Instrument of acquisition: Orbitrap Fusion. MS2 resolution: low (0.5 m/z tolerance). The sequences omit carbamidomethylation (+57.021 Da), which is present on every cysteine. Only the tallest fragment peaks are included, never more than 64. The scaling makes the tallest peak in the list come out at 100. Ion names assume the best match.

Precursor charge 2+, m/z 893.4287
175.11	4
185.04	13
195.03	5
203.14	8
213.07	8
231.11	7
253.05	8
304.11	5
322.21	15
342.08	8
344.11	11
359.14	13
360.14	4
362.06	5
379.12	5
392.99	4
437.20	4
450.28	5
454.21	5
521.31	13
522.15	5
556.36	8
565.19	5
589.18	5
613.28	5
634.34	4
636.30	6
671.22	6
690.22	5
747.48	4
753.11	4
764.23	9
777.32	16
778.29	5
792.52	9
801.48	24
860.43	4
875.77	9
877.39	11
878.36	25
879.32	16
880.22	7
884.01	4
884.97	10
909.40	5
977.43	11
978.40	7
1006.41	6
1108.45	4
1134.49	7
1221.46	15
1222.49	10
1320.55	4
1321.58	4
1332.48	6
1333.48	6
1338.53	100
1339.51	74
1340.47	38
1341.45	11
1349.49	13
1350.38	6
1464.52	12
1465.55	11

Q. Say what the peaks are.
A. 379.12 (y3 +GHR(+10)), 450.28 (y4 +A), 521.31 (y5 +A), 636.30 (y6 +D), 764.23 (y7 +Q), 877.39 (y8 +L), 1006.41 (y9 +E), 1134.49 (y10 +Q), 1221.46 (y11 +S), 1349.49 (y12 +Q), 437.20 (b4), 565.19 (b5 +Q), 909.40 (b8 +SQE), 362.06 (y3-17), 860.43 (y8-17), 1332.48 (y12-17), 634.34 (b6-18), 185.04 (y1 or b2), 322.21 (y2 or b3), 792.52 (y14-18(2+) or b15-18(2+)), 801.48 (y14(2+) or b15(2+)), 1464.52 (y13 or b14), 522.15 (y5 13C), 1222.49 (y11 13C), 1333.48 (y12-17 13C), 1350.38 (y12 13C)

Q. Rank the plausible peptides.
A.
* ALHDQSQELQDAAGHR(+10), probability 99%

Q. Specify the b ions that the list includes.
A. b4, b5 and b8.

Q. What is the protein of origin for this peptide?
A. HAUS augmin-like complex subunit 5 (HAUS5, O94927), residues 357 to 372.

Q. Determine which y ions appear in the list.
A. y3, y4, y5, y6, y7, y8, y9, y10, y11 and y12.